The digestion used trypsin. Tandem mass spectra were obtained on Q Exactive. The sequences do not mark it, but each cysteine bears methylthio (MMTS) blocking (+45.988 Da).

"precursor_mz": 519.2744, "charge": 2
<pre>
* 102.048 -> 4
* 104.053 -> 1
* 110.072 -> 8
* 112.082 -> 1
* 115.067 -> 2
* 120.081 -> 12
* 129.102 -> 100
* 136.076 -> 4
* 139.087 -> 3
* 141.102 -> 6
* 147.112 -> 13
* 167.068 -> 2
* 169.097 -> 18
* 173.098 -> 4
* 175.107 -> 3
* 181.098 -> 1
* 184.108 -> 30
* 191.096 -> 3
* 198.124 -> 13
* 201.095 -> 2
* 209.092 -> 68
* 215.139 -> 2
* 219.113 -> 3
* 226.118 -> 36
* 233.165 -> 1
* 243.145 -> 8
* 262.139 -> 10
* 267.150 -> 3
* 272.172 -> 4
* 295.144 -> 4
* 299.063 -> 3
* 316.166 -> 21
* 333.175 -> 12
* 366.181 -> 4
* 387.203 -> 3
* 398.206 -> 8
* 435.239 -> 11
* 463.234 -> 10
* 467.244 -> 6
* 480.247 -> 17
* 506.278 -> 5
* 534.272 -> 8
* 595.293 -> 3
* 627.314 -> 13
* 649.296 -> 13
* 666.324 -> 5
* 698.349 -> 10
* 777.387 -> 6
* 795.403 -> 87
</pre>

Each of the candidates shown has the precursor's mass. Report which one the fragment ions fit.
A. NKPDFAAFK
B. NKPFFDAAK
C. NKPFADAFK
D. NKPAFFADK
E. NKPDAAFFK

NKPAFFADK, option D. Ion matches (b and y): 5 for A, 5 for B, 6 for C, 9 for D and 5 for E.

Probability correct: 99%
Interpreted peaks: 120.081 is immonium F; 129.102 is y1-H2O; 147.112 is y1; 226.118 is b2-NH3; 243.145 is b2; 262.139 is y2; 316.166 is PAF internal; 333.175 is y3; 366.181 is AFF internal; 398.206 is y7^2; 463.234 is PAFF internal; 480.247 is y4; 534.272 is PAFFA internal; 627.314 is y5; 649.296 is PAFFAD internal; 698.349 is y6; 777.387 is y7-H2O; 795.403 is y7